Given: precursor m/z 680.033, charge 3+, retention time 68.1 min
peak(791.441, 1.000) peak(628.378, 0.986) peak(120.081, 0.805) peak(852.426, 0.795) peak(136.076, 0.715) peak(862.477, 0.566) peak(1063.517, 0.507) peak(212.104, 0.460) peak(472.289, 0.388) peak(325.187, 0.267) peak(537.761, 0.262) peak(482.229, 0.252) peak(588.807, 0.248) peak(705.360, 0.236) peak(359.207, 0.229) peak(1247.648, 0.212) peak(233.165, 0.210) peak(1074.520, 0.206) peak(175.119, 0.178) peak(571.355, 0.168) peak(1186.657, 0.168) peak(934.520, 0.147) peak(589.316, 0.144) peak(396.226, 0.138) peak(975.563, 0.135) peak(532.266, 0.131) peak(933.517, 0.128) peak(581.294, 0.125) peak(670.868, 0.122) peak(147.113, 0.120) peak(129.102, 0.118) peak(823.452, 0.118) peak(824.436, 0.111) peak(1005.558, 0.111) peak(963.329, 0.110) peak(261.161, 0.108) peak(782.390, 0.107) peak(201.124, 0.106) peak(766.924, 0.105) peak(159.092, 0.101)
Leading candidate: KYD(+57.02)QLFPNLAYGVLSPR
How sure: 25%
Next best: (+57.02)-KYDQLFPNLAYGVLSPR (prob. 10%); K(+57.02)YDQLFPNLAYGVLSPR (prob. 10%)
The site of the modification is ambiguous.
Fragment ions (top candidate): y1+ at 175.119, y3+ at 359.207, y4+ at 472.289, y5+ at 571.355, y6+ at 628.378, y7+ at 791.441, y7++ at 396.226, y8+ at 862.477, y9+ at 975.563, y11+ at 1186.657, b5+ at 705.360, b6+ at 852.426, b8+ at 1063.517, b8++ at 532.266, b9++ at 588.807, b10+ at 1247.648, a6+ at 824.436, internal-LS at 201.124, internal-PN at 212.104, internal-LF-CO at 233.165, internal-LF at 261.161, internal-PNL at 325.187, F immonium at 120.081, Y immonium at 136.076

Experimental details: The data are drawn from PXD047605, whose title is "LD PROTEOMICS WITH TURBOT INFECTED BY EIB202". The analysed material came from Scophthalmus maximus. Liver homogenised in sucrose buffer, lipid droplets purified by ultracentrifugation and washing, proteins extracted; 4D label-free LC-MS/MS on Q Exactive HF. The sample: material: liver lipid droplets; time: 48 hours post-injection; treatment: PBS injection (control). Enzyme used for proteolysis: trypsin. MS instrument: Q Exactive HF | fragmentation: HCD.